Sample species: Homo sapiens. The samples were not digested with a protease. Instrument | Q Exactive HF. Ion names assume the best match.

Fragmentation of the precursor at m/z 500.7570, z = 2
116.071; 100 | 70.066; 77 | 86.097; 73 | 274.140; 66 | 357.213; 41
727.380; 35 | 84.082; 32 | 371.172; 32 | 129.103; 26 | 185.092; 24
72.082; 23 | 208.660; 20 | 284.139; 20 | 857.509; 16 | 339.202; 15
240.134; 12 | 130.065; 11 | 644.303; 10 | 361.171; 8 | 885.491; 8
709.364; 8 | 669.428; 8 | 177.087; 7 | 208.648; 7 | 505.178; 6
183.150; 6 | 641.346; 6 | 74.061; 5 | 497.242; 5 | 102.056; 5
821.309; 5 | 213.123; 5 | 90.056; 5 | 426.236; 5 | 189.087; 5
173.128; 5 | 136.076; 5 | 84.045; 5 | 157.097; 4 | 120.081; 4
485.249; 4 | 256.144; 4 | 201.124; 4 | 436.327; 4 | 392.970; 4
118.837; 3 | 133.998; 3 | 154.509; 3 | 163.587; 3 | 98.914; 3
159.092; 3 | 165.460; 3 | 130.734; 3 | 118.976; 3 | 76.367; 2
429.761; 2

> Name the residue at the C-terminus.
The residue is alanine (A).

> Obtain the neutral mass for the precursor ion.
Neutral mass = 2 × (m/z − 1.00728) = 999.499 Da.

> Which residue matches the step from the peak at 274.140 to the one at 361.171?
The gap is 87.031, which matches serine (S), residue mass 87.032.

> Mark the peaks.
70.07 = Imm-P; 72.08 = Imm-V; 84.05 = Imm-E-H2O; 84.08 = Imm-K-NH3; 90.06 = y(1); 102.06 = Imm-E; 159.09 = Imm-W; 177.09 = y(2); 240.13 = b(2)-H2O; 274.14 = y(3); 339.20 = b(3)-H2O; 357.21 = b(3); 361.17 = y(4); 371.17 = internal PWS; 644.30 = y(6); 709.36 = b(6)-H2O; 727.38 = b(6)

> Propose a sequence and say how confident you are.
- KEVPWSPSA	0.99

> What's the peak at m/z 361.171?
Peak at m/z 361.171, assigned y(4): the last 4 residues (SPSA), charge 1+.